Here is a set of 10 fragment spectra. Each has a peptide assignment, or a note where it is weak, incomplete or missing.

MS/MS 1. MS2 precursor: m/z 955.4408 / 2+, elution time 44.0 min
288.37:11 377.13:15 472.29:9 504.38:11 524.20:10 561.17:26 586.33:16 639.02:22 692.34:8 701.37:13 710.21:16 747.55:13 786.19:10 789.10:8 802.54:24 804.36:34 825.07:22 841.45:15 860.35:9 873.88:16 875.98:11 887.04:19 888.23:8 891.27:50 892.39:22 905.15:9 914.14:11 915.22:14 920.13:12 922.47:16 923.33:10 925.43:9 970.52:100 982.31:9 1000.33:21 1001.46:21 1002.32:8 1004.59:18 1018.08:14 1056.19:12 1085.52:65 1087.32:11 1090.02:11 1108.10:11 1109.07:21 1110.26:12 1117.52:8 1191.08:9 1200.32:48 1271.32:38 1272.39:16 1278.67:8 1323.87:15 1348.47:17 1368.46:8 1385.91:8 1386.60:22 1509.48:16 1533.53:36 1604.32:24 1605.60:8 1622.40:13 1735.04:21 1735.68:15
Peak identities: y2+ +LR at 288.37; y4+ +AL at 472.29; y5+ +N at 586.33; y6+ +D at 701.37; y7+ +T at 802.54; y9+ +PA at 970.52; y10+ +D at 1085.52; y11+ +D at 1200.32; y12+ +A at 1271.32; y13+ +D at 1386.60; y14+ +F at 1533.53; b3+ +[Carbamidomethyl]-M[Oxidation]TA at 377.13; b4+ +F at 524.20; b5+ +D at 639.02; b6+ +A at 710.21; b7+ +D at 825.07; b14+ at 1509.48; b15+ +L at 1622.40; b16+ +L at 1735.68; b6-H2O+ at 692.34; b15-NH3+ at 1605.60; y12+ 13C at 1272.39
Peptide: [Carbamidomethyl]-M[Oxidation]TAFDADDPATDNALLR
Estimated confidence: 0.70
Competing matches: another sequence or form [0.30]

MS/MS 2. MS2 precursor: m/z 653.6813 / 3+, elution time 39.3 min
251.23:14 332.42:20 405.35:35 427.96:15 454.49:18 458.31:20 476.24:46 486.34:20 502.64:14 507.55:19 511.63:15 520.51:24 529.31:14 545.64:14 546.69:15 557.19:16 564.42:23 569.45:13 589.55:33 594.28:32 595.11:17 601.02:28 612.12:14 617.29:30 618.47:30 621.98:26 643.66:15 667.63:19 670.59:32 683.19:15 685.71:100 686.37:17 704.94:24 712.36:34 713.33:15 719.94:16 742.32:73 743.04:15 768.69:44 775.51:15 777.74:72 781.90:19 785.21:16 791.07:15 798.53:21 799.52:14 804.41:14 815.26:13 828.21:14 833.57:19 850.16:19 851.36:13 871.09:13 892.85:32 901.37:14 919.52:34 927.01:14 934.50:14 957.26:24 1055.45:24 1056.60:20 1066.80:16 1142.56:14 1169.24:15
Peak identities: y3+ +TER at 405.35; y4+ +A at 476.24; y5+ +L at 589.55; y8+ +SNE at 919.52; b6+ at 670.59; b10++ at 564.42; b12++ +NE at 685.71; b13++ +L at 742.32; b14++ +A at 777.74; b16++ +TE at 892.85; y4-H2O+ at 458.31
Peptide: [Carbamidomethyl]-KATLQAEQLSNELATER
Estimated confidence: 0.55
Competing matches: K[Carbamidomethyl]ATLQAEQLSNELATER [0.05]; another sequence or form [0.40]
Localization is not certain.

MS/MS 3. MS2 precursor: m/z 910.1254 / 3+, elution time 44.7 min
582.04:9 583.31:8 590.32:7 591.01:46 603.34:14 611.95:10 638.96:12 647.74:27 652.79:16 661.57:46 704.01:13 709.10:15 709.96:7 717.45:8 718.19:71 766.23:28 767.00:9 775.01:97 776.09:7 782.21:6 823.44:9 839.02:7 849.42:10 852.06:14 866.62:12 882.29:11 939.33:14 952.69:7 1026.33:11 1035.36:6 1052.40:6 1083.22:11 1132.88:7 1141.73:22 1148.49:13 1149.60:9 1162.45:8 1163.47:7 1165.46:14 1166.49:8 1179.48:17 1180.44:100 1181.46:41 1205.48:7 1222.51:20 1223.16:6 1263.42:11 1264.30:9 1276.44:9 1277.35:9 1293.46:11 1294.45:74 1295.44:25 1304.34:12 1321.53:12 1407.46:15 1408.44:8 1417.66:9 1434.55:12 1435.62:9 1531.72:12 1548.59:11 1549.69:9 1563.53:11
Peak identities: y7+ at 882.29; y8+ +G at 939.33; y9+ +S at 1026.33; y10+ +G at 1083.22; y11+ +P at 1180.44; y11++ at 591.01; y12+ +N at 1294.45; y12++ at 647.74; y13+ +I at 1407.46; y15+ +GV at 1563.53; y15++ at 782.21; y16++ +I at 839.02; b9+ at 1052.40; b10+ +I at 1165.46; b10++ at 583.31; b11++ +G at 611.95; b12+ +V at 1321.53; b12++ at 661.57; b13+ +I at 1434.55; b13++ at 718.19; b14+ +N at 1548.59; b14++ at 775.01; b15++ +P at 823.44; b16++ +G at 852.06; b19++ +SGG at 952.69; b22++ +TNY at 1141.73; y12-H2O+ at 1276.44; b9-NH3+ at 1035.36; b10-NH3+ at 1148.49; b11-NH3+ at 1205.48; b13-NH3+ at 1417.66; b14-NH3+ at 1531.72; b11+ or y23++ at 1222.51; b10-NH3+ 13C at 1149.60; b10+ 13C at 1166.49; y11+ 13C at 1181.46; y12+ 13C at 1295.44; y13+ 13C at 1408.44; b13+ 13C at 1435.62; b14+ 13C at 1549.69
Peptide: QRPGQGLEWIGVINPGSGGTNYNE[Carbamidomethyl]K
Estimated confidence: 0.65
Competing matches: QRPGQGLEWIGVINPGSGGTNYNEK[Carbamidomethyl] [0.05]; another sequence or form [0.30]
Localization is not certain.

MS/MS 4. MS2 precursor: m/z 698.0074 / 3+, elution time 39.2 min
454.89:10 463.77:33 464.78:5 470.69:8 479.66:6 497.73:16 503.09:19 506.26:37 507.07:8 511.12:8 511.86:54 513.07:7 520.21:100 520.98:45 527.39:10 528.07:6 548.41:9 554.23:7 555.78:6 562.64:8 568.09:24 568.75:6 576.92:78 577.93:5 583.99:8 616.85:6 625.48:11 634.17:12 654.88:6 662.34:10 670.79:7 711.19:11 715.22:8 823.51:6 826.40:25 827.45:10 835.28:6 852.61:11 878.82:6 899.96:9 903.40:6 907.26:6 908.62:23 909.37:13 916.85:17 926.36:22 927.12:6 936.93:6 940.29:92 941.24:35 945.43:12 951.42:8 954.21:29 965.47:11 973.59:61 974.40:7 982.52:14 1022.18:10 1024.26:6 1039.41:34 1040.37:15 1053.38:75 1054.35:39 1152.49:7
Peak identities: y6+ at 711.19; y7+ +D at 826.40; y8+ +N at 940.29; y8++ at 470.69; y9+ +I at 1053.38; y9++ at 527.39; y14++ at 852.61; y16++ +M[Oxidation]I at 982.52; b8+ at 926.36; b8++ at 463.77; b9+ +I at 1039.41; b9++ at 520.21; b10+ +I at 1152.49; b10++ at 576.92; b11++ +N at 634.17; b16++ at 916.85; b17++ +I at 973.59; y15-H2O++ at 899.96; y7+ 13C at 827.45; y8+ 13C at 941.24; b9+ 13C at 1040.37; y9+ 13C at 1054.35
Peptide: GAM[Oxidation]ITH[Carbamidomethyl]QNIINDC[Carbamidomethyl]SGFIK
Estimated confidence: 0.60
Competing matches: another sequence or form [0.40]

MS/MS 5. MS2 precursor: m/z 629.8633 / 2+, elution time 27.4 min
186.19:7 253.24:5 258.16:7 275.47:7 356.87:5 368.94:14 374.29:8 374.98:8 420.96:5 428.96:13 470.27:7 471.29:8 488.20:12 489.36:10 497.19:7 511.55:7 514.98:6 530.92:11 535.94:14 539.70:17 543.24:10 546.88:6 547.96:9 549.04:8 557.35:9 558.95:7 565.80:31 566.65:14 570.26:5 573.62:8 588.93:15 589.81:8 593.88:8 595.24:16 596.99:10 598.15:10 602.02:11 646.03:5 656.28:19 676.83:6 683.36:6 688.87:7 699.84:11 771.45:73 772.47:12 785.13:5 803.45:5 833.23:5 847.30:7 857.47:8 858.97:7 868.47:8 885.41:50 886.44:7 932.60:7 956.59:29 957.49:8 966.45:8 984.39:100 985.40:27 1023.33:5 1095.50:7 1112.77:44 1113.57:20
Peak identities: y3+ +VKK at 374.29; y4+ +N at 488.20; y8+ at 932.60; b4+ at 543.24; b5+ +I at 656.28; b6+ +D at 771.45; b7+ +N at 885.41; b8+ +V at 984.39; b9+ +K at 1112.77; y2-NH3+ at 258.16; y4-H2O+ at 470.27; y4-NH3+ at 471.29; y9-H2O++ at 535.94; b7-NH3+ at 868.47; b8-H2O+ at 966.45; b9-NH3+ at 1095.50; a7+ at 857.47; b6+ 13C at 772.47; b7+ 13C at 886.44; b8+ 13C at 985.40; b9+ 13C at 1113.57
Peptide: [Carbamidomethyl]-LRSEIDNVKK
Estimated confidence: 0.55
Competing matches: LRSE[Carbamidomethyl]IDNVKK [0.15]; another sequence or form [0.30]
Localization is not certain.

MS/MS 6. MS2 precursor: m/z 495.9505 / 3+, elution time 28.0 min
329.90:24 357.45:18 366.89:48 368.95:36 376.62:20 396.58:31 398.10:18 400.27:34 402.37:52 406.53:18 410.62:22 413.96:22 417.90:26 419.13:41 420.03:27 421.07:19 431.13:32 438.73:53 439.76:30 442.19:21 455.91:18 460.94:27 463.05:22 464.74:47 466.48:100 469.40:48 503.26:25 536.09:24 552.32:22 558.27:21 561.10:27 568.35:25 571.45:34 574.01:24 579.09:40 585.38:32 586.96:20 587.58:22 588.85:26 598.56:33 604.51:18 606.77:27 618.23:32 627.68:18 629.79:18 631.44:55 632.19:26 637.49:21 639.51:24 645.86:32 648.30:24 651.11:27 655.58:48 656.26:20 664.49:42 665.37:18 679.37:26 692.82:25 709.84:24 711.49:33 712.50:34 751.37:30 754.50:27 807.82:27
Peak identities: nothing assigned
Peptide: no reliable match

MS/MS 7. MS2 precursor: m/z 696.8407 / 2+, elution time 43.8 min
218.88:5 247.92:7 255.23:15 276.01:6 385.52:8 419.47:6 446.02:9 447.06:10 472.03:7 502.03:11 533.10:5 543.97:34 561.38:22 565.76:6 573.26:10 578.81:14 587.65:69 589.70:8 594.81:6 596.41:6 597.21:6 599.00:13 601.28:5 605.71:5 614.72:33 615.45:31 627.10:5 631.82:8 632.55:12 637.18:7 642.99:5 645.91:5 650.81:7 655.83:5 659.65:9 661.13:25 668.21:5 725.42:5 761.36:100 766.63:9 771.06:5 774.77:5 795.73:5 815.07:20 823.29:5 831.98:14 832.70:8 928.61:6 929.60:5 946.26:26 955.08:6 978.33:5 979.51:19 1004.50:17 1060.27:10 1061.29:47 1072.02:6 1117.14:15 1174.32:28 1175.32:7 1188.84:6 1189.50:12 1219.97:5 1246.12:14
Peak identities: y2+ +EK at 276.01; y6+ at 761.36; y8+ +NA at 946.26; y9+ +D at 1061.29; y10+ +L at 1174.32; y10++ at 587.65; y11++ +F at 661.13; b2+ +AF at 218.88; b4+ +LD at 447.06; b9+ at 1004.50; b10+ +L at 1117.14; y10-H2O++ at 578.81; b5-NH3+ at 543.97; a5+ at 533.10; y4+ or b5+ at 561.38; b8-NH3+ or y7-NH3+ at 815.07; b8+ or y7+ at 831.98; y10+ 13C at 1175.32
Peptide: AFLDNAAED[Carbamidomethyl]LEK
Estimated confidence: 0.40
Competing matches: AFLDNAAE[Carbamidomethyl]DLEK [0.20]; AFLDNAAEDLE[Carbamidomethyl]K [0.10]; another sequence or form [0.30]
Localization is not certain.

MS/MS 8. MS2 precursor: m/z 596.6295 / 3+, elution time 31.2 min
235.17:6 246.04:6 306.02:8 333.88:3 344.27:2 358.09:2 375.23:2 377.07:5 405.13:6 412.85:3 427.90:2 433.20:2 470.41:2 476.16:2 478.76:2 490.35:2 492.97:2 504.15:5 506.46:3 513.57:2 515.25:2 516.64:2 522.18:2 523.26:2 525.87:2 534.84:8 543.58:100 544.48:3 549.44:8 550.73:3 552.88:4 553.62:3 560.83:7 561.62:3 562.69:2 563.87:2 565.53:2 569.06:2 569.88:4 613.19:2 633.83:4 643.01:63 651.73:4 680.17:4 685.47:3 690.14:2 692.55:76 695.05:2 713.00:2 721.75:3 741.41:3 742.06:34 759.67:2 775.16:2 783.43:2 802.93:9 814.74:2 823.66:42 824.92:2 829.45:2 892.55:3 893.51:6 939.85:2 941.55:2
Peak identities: y2+ +AR at 246.04; y3+ +E at 375.23; y9++ at 534.84; y11++ +SE at 643.01; y12++ +V at 692.55; y13++ +V at 742.06; y14++ +M[Dioxidation] at 823.66; y14+++ at 549.44; b3+ +AAM[Dioxidation] at 306.02; b4+ +V at 405.13; b5+ +V at 504.15
Peptide: AAM[Dioxidation]VVSEEDHLKAEAR
Estimated confidence: 0.90

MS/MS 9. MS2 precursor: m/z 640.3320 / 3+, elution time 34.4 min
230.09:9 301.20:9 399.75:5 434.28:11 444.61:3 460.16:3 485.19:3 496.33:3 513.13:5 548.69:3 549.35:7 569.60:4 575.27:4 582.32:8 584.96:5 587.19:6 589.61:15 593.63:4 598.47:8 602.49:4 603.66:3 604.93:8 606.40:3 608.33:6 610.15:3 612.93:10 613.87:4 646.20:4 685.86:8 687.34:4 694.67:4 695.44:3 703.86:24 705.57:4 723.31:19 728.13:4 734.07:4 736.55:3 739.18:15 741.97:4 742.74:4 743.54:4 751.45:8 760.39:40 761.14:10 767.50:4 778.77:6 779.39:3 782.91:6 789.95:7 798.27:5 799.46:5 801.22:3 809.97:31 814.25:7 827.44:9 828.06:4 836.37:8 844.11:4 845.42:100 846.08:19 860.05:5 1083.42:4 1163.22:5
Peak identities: y4+ at 434.28; y5+ +D at 549.35; y7+ +SS at 723.31; y8+ +L at 836.37; y11++ +PET at 582.32; y13++ +DK at 703.86; y14++ +L at 760.39; y15++ +V at 809.97; y16++ +A at 845.42; b2+ +TQ at 230.09; b3+ +A at 301.20; b13++ at 685.86; b14++ +D at 743.54; b5-NH3+ at 496.33
Peptide: TQAVLDKPETLSSDASTR
Estimated confidence: 0.99

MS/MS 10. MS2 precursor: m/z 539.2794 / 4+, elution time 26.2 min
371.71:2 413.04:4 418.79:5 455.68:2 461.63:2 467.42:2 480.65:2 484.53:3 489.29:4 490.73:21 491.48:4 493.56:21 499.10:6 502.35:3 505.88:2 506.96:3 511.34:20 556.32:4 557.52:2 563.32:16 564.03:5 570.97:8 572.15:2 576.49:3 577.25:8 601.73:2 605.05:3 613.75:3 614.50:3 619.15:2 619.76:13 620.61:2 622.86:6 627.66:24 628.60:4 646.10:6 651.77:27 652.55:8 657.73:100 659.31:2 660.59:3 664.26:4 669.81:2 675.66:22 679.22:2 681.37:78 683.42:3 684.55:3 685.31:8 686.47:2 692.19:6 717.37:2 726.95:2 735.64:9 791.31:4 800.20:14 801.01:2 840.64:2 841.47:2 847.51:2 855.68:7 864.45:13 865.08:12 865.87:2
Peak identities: nothing assigned
Peptide: no confident match

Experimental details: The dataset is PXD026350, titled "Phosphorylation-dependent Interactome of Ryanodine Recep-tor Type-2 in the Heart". Species sampled: Mus musculus. Sample conditions: material: heart ventricle lysate. Proteins were proteolysed with trypsin. How were the spectra acquired? On LTQ Orbitrap Discovery, using CID. Fragment masses are of low resolution, good to about 0.5 m/z.